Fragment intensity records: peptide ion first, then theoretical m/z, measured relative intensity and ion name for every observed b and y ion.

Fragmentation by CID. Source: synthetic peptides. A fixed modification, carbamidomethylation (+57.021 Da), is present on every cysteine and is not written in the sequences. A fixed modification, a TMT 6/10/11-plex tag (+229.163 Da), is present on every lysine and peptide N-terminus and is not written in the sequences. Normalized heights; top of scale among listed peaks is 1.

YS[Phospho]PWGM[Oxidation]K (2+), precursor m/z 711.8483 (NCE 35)
863.4647 1.00 y5
560.2319 0.25 b2
376.2757 0.09 y1
580.3326 0.07 y3
393.2336 0.06 b1
843.3640 0.05 b4
1047.4208 0.04 b6
523.3112 0.03 y2
900.3854 0.03 b5
766.4119 0.02 y4
657.2847 0.01 b3
1030.4630 0.01 y6

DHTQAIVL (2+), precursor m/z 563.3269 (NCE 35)
448.2454 1.00 b6²⁺
497.7796 1.00 b7²⁺
391.7034 0.47 b5²⁺
895.4835 0.07 b6
356.1848 0.04 b4²⁺
231.1703 0.03 y2
782.3994 0.03 b5
711.3623 0.02 b4
482.2561 0.01 b2

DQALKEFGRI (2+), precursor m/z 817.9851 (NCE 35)
645.8765 1.00 b7²⁺
752.4378 0.45 b9²⁺
1143.6774 0.19 b6
345.1971 0.17 b1
492.2929 0.17 y4
1290.7732 0.15 y9
674.3873 0.09 b8²⁺
978.5934 0.07 y6
1014.6348 0.07 b5
544.2928 0.05 b3
572.3423 0.05 b6²⁺
621.3355 0.05 y5
657.3769 0.05 b4
1091.6775 0.05 y7
1162.7146 0.05 y8
473.2557 0.04 b2
507.8210 0.03 b5²⁺
1347.7672 0.03 b8
489.8003 0.01 y6²⁺

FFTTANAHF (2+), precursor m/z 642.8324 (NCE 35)
982.5195 1.00 b7
560.2928 0.67 b8²⁺
303.1452 0.22 y2
911.4824 0.21 b6
625.3547 0.15 b3
797.4395 0.09 b5
726.4024 0.06 b4
374.1823 0.04 y3
488.2252 0.04 y4
524.3070 0.04 b2
377.2386 0.03 b1
908.4261 0.03 y8
559.2623 0.02 y5
761.3577 0.02 y7
660.3100 0.01 y6

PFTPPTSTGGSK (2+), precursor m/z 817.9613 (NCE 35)
1060.5836 1.00 y9
575.3391 0.55 b3
474.2914 0.21 b2
1161.6312 0.12 y10
963.5308 0.11 y8
530.7955 0.07 y9²⁺
577.3507 0.06 y4
678.3984 0.05 y5
765.4304 0.05 y6
866.4781 0.04 y7
376.2757 0.03 y1
520.3292 0.03 y3
957.5243 0.02 b7
1259.6470 0.02 b11
1308.6997 0.02 y11
463.3078 0.01 y2
654.8535 0.01 y11²⁺
870.4922 0.01 b6
1058.5720 0.01 b8
1172.6149 0.01 b10

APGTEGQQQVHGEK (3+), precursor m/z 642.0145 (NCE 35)
562.3398 1.00 y3
699.3987 0.86 y4
812.4180 0.41 y13²⁺
350.2030 0.38 y4²⁺
685.3718 0.35 b5
301.2073 0.28 b1
681.8518 0.27 b11²⁺
870.4518 0.25 b7
798.4671 0.21 y5
1225.6375 0.21 b10
620.3358 0.20 y9²⁺
376.2757 0.19 y1
505.3183 0.18 y2
774.8839 0.17 b13²⁺
710.3625 0.13 b12²⁺
556.3292 0.12 b4
998.5104 0.12 b8
1126.5690 0.10 b9
455.2816 0.09 b3
742.3933 0.09 b6
399.7372 0.08 y5²⁺
926.5257 0.06 y6
527.7958 0.04 y7²⁺
463.7665 0.03 y6²⁺
684.8571 0.02 y10²⁺
763.8917 0.02 y12²⁺
1054.5842 0.02 y7
735.3809 0.01 y11²⁺